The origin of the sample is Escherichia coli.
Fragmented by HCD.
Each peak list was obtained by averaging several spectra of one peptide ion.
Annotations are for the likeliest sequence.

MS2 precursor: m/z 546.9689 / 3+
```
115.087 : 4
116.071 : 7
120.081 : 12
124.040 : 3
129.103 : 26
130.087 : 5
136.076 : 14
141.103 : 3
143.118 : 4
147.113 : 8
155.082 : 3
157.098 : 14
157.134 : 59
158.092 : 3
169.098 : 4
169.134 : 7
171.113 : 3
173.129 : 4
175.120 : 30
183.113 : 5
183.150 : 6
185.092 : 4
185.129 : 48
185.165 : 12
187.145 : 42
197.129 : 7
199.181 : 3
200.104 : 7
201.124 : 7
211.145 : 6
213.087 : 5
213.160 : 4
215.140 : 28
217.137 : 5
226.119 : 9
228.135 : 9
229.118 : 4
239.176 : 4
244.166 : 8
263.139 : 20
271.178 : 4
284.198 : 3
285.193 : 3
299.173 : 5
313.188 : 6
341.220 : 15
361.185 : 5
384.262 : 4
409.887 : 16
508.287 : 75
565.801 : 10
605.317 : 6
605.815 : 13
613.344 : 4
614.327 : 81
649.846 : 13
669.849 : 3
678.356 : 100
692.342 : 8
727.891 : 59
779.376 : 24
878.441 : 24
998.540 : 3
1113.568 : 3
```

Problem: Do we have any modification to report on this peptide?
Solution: No, nothing to report.

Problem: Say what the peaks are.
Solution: 175.120 [y1 +R] | 361.185 [y3 +GE] | 508.287 [y9^2] | 565.801 [y10^2 +D] | 614.327 [y11^2 +P] | 649.846 [y12^2 +A] | 678.356 [y13^2 +G] | 727.891 [y14^2 +V] | 185.129 [b2 +AL] | 284.198 [b3 +V] | 341.220 [b4 +G] | 158.092 [y1-NH3] | 613.344 [y5-NH3] | 998.540 [y9-NH3] | 1113.568 [y10-NH3] | 605.317 [y11-H2O^2] | 605.815 [y11-NH3^2] | 669.849 [y13-NH3^2] | 878.441 [b10-H2O] | 157.134 [a2] | 129.103 [int VG-CO] | 141.103 [int AP-CO] | 157.098 [int VG] | 169.098 [int AP] | 185.092 [int PD-CO] | 185.165 [int LV-CO] | 213.087 [int PD] | 213.160 [int LV] | 226.119 [int GAP] | 228.135 [int VGA]

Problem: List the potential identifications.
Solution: ALVGAPDGSQIIRGER
How sure: very strong, 99%
Next best: none in contention

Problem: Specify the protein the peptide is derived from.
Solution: Porphobilinogen deaminase (hemC, P06983), residues 261 to 276.

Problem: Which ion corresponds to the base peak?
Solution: The annotation at m/z 678.356 is y13^2, which stands for the last 13 residues (GAPDGSQIIRGER), charge 2+.

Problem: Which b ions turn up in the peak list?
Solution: b2, b3 and b4.

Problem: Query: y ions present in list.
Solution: y1, y3, y9, y10, y11, y12, y13 and y14.